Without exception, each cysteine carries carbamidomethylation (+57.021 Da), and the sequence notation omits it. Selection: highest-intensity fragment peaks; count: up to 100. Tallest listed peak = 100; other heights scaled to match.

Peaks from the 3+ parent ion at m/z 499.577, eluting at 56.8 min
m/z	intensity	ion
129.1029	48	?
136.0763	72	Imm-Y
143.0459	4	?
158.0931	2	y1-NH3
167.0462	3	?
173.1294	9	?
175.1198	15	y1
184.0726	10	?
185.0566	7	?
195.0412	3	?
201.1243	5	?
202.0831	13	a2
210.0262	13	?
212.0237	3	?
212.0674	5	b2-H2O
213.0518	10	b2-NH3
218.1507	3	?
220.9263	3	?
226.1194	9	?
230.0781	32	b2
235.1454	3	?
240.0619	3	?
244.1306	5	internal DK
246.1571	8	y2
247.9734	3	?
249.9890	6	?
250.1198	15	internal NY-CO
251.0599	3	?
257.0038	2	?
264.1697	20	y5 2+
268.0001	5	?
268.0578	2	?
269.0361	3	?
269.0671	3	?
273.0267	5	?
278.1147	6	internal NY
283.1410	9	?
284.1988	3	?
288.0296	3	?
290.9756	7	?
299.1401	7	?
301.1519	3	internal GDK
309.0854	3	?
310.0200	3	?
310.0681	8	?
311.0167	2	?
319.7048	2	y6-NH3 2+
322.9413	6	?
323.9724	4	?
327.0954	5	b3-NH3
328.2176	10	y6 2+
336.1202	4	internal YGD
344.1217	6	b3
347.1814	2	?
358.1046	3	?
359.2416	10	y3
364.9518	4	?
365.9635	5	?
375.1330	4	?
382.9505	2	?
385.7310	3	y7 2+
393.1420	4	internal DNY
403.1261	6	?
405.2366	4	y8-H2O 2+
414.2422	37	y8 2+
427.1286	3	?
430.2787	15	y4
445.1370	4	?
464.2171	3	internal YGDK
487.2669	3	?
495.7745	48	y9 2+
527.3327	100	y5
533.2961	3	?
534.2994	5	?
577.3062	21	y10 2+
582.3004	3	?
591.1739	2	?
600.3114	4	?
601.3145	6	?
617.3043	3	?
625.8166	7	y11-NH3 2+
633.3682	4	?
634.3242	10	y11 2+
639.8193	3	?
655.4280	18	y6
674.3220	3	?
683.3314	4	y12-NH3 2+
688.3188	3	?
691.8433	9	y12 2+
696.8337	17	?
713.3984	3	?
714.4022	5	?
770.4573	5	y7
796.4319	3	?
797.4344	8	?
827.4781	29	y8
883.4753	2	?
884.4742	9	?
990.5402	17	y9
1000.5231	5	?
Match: NDNYYGDKPALAR, probability 99%
Modified residues: none
Chemical formula: C65H97N19O22
Cleavages seen: 12 of 12
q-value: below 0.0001
Measured neutral mass: 1495.709 Da
Order not shown by the fragments: none

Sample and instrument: Digestion of the proteins employed trypsin. Tandem mass spectra were obtained on Q Exactive.